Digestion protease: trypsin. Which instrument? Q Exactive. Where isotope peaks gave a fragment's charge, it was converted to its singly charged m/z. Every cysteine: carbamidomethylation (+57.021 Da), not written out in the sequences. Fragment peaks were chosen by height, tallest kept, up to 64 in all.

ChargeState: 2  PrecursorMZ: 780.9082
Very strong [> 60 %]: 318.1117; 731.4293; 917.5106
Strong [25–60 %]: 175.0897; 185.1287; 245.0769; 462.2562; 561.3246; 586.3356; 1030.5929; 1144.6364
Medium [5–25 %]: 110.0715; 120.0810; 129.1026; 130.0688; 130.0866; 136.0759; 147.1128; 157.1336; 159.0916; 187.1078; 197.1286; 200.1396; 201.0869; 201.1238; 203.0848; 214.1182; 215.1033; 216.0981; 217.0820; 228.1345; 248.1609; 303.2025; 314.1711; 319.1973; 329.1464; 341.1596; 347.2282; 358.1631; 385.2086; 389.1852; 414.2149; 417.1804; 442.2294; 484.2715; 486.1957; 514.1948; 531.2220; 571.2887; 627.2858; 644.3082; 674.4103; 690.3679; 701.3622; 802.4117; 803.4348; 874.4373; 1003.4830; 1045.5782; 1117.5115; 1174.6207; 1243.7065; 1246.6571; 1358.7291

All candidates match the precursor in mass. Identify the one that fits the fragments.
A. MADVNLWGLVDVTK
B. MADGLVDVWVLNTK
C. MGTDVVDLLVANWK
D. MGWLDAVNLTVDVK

Option A, MADVNLWGLVDVTK. Match counts for b and y ions: 17 for A, 6 for B, 1 for C and 3 for D.

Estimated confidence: very high
Peak labels: y(8) at 917.5106; b(3) at 318.1117; y(7) at 731.4293; y(10) at 1144.6364; y(4) at 462.2562; y(9) at 1030.5929; a(2) at 175.0897; y(5) at 561.3246; a(4) at 389.1852; b(2) at 203.0848; int. DV-CO at 187.1078; y(2) at 248.1609; y(1) at 147.1128; y(1)-H2O at 129.1026; immonium W at 159.0916; b(5)-NH3 at 514.1948; b(6) at 644.3082; int. DVN at 329.1464; y(3) at 347.2282; int. GLVD at 385.2086; b(4) at 417.1804; y(12) at 1358.7291; y(1)-NH3 at 130.0866; int. NL at 228.1345; int. VN at 214.1182; int. VDV at 314.1711; y(11) at 1243.7065; int. DVNL at 442.2294; b(5) at 531.2220; int. VT at 201.1238; y(6) at 674.4103; int. NL-CO at 200.1396; int. DV at 215.1033; b(6)-NH3 at 627.2858; int. NLW at 414.2149